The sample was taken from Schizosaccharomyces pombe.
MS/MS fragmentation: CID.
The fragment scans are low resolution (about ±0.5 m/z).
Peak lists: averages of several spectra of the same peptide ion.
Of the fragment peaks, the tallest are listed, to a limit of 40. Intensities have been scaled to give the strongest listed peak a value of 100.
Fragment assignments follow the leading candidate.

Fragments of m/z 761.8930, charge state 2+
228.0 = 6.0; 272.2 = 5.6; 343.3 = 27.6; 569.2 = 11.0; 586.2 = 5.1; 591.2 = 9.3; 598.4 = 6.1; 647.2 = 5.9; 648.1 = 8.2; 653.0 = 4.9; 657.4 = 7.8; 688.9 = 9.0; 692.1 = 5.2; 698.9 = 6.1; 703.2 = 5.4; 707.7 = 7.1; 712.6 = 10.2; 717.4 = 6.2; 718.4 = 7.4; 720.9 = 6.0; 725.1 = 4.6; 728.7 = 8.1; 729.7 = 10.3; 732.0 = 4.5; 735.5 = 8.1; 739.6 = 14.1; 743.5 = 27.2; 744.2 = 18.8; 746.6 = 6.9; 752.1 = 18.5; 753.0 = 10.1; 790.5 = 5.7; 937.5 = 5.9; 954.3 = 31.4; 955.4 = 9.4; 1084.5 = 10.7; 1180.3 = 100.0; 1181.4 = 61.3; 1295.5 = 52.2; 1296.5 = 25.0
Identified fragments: 586.2 = y4, 657.4 = y5 +A, 954.3 = y8 +PSI, 1180.3 = y10 +PE, 591.2 = y10++, 1295.5 = y11 +D, 712.6 = y12++ +K, 228.0 = b2 +VK, 343.3 = b3 +D, 569.2 = b5 +PE, 937.5 = b9, 1084.5 = b10 +F, 688.9 = b12++ +YE, 648.1 = b6-H2O or y11++, 955.4 = y8 iso1, 1181.4 = y10 iso1, 1296.5 = y11 iso1
Candidate sequences:
  VKDPEPSIAFYEK (99%)
PTMs: none | Calculated mass: 1521.7715 Da | Matched intensity: 66% | Protein match: Lactoylglutathione lyase (glo1, Q09751) | Organism: Schizosaccharomyces pombe